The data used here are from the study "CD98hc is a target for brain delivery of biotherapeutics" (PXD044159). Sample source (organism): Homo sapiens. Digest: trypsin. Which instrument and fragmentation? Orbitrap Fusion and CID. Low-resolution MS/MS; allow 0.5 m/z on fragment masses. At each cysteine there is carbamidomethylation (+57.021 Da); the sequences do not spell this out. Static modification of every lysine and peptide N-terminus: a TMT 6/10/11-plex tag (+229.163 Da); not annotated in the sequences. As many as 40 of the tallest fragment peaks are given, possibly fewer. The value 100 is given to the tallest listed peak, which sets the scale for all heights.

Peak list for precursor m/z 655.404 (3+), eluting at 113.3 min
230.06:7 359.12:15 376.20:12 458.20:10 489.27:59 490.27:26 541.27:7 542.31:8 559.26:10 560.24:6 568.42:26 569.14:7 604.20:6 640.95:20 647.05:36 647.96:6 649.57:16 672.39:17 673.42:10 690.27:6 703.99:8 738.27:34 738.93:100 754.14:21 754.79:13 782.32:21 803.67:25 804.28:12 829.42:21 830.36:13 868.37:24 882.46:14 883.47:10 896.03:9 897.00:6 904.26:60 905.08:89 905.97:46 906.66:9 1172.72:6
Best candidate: EVTLPLPRPQDLK, confident, 99%
Theoretical neutral mass: 1963.1872 Da
Share of listed intensity explained: 41%
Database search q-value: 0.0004
Protein: Collagen alpha-1(XII) chain (COL12A1, Q99715)
Location: 1561-1573
Taxon: Homo sapiens
Residues whose order the peaks leave open: P5-L6, P7-R8, P9-Q10
Labelled peaks:
b1	359.12
y1	376.20
b2	458.20
y2	489.27
b3-H2O	541.27
b3	559.26
b8^2+	568.42
y3	604.20
y9^2+	647.05
p-H2O^3+	649.57
b4	672.39
b11^2+	738.27
y11^2+	754.14
y12^2+	803.67
y5	829.42
y5 isotope	830.36
b6	882.46
b6 isotope	883.47